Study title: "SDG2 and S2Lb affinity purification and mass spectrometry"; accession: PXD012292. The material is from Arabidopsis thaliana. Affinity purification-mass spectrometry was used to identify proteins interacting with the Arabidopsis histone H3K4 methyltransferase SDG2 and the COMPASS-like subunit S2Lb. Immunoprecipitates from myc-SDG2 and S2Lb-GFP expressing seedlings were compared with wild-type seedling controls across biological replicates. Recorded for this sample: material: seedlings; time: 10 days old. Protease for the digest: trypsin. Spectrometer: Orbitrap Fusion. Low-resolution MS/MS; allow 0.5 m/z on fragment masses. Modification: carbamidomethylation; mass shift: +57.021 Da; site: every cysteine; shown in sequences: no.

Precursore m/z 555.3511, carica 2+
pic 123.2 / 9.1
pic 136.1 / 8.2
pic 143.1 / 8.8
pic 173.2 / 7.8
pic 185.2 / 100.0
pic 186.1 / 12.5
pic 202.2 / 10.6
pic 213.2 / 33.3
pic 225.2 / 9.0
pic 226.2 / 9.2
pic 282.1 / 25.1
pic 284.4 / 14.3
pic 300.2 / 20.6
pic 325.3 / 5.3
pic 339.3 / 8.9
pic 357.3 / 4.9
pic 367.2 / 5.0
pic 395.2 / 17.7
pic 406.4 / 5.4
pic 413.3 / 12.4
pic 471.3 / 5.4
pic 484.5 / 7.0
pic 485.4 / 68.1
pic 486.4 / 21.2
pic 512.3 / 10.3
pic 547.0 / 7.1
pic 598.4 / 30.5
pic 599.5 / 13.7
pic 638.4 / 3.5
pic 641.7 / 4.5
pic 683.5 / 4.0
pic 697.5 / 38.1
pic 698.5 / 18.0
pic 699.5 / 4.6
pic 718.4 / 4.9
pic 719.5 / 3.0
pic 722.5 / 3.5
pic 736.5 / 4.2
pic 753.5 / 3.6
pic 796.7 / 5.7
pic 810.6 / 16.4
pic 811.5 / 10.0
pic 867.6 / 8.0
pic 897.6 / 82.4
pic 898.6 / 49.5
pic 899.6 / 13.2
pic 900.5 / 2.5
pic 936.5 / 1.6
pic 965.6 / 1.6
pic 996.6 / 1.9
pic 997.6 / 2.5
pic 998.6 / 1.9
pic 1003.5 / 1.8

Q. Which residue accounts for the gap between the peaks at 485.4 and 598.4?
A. The gap amounts to 113.0; the matching residue is leucine or isoleucine (L/I) at residue mass 113.1.

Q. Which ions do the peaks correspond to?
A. 185.2 a2, 897.6 y8, 485.4 y4, 898.6 y8 M+1, 697.5 y6, 213.2 b2, 598.4 y5, 282.1 b3-H2O, 486.4 y4 M+1, 300.2 b3, 698.5 y6 M+1, 395.2 b4-H2O, 810.6 y7, 599.5 y5 M+1, 413.3 b4, 512.3 b5, 811.5 y7 M+1, 722.5 b7

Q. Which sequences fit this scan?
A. [Acetyl]-AVSLVLPQLK
Est. probability: 85%

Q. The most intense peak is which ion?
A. m/z 185.2 is assigned as a2, that is, the first 2 residues (AV), charge 1+, minus CO.

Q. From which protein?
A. Glyceraldehyde-3-phosphate dehydrogenase GAPB, chloroplastic (GAPB, P25857), residues 298 to 307; it is shared, with other genes numbering 2.

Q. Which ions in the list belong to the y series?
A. y4, y5, y6, y7 and y8.

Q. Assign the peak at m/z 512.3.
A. You are looking at b5 at m/z 512.3, which corresponds to the first 5 residues (AVSLV), charge 1+.